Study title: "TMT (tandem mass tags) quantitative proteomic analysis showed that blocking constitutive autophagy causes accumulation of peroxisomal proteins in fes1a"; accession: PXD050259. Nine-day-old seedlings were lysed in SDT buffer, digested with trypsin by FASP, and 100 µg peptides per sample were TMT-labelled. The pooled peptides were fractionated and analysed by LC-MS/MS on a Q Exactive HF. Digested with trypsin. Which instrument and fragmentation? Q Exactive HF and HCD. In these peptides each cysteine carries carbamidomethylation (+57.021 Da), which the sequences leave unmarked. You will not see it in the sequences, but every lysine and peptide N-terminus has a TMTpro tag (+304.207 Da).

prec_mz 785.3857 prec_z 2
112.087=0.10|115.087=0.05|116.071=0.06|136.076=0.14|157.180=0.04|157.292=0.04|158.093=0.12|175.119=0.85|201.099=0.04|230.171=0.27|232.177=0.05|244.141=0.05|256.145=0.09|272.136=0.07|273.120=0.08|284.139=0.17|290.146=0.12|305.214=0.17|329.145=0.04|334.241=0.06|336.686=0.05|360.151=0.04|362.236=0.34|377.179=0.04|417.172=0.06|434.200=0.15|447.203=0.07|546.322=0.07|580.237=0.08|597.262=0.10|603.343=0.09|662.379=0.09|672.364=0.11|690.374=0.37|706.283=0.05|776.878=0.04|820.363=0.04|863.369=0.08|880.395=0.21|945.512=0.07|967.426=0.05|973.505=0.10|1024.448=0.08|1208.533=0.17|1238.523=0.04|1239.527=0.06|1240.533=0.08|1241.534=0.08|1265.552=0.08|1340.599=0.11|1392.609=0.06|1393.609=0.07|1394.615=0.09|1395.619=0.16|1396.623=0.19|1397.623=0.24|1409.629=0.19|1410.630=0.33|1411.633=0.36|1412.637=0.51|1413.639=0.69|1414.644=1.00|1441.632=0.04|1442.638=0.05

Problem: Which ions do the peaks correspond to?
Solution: 112.087 imm R-NH3 | 136.076 imm Y | 158.093 y1-NH3 | 175.119 y1 | 272.136 y2-H2O | 273.120 y2-NH3 | 290.146 y2 | 305.214 cleaved tag | 329.145 int PSGS | 334.241 a1 | 360.151 y3-NH3 | 362.236 b1 | 377.179 y3 | 417.172 y4-NH3 | 434.200 y4 | 447.203 int PWY | 546.322 b3 | 580.237 y5-NH3 | 597.262 y5 | 603.343 b4 | 662.379 a5 | 672.364 b5-H2O | 690.374 b5 | 706.283 int PWYGSD | 776.878 parent-NH3(2+) | 863.369 y7-NH3 | 880.395 y7 | 945.512 a7 | 967.426 y8 | 973.505 b7 | 1024.448 y9 | 1208.533 y11

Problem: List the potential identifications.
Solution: GPSGSPWYGSDR, probability 0.99

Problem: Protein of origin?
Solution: Chlorophyll a-b binding protein 2, chloroplastic (LHCB1.1, P0CJ48), residues 44 to 55 (shared; other genes: 8).

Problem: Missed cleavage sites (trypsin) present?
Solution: Zero missed sites.